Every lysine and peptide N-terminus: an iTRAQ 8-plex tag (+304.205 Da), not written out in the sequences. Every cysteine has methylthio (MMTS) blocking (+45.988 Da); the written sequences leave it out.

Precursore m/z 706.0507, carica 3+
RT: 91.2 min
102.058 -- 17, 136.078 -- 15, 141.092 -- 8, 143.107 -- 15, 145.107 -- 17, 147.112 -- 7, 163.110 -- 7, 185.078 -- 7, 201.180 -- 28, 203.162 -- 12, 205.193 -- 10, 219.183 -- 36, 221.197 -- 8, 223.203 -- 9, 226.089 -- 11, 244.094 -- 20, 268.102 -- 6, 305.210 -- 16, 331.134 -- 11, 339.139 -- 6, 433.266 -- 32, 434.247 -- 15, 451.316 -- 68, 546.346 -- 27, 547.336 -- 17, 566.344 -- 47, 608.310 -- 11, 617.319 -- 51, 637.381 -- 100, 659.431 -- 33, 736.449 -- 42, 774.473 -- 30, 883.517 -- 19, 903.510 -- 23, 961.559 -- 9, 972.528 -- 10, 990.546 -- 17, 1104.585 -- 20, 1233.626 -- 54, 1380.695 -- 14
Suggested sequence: QLLN[Deamidated]ESNEFVADK
Confidence: 95%
Mods: deamidation on N4; Formula: C79[13C]14H150N22[15N]2O31; Monoisotopic mass: 2115.1309 Da; Precursor mass error: -0.3 ppm; Cleavages seen: 12 of 12; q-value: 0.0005; Precursor neutral mass: 2115.130 Da; Order taken from the database: none
Annotated peaks:
NE internal: 244.094
tag ion: 305.210
b1: 433.266
y1: 451.316
b2: 546.346
y2: 566.344
y3: 637.381
b3: 659.431
y4: 736.449
b4: 774.473
y5: 883.517
b5: 903.510
b6-H2O: 972.528
b6: 990.546
b7: 1104.585
b8: 1233.626
b9: 1380.695

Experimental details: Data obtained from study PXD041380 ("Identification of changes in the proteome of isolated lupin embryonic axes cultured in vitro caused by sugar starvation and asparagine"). The study's record names Lupinus albus and Lupinus mutabilis. The study asks how sugar starvation and asparagine feeding change the proteome of lupin embryonic axes, with a focus on lipid breakdown, peroxisomes and autophagy. Embryonic axes of white lupin and Andean lupin were isolated from imbibed seeds and cultured for 96 h in the dark on Heller medium with or without 60 mM sucrose, each with or without 35 mM asparagine. Proteins were compared by multiplexed iTRAQ labelling in three independent experiments. Axes ground in liquid nitrogen, Tris buffer extraction, TCA/acetone precipitation, FASP digestion, iTRAQ 8plex labelling, pooled, high-pH reversed-phase fractionation (25 fractions), LC-MS/MS on Q Exactive. Recorded for this sample: material: embryonic axes; time: 96 h in vitro culture; medium: Heller medium. The proteins underwent trypsin digestion. Data were collected on Q Exactive.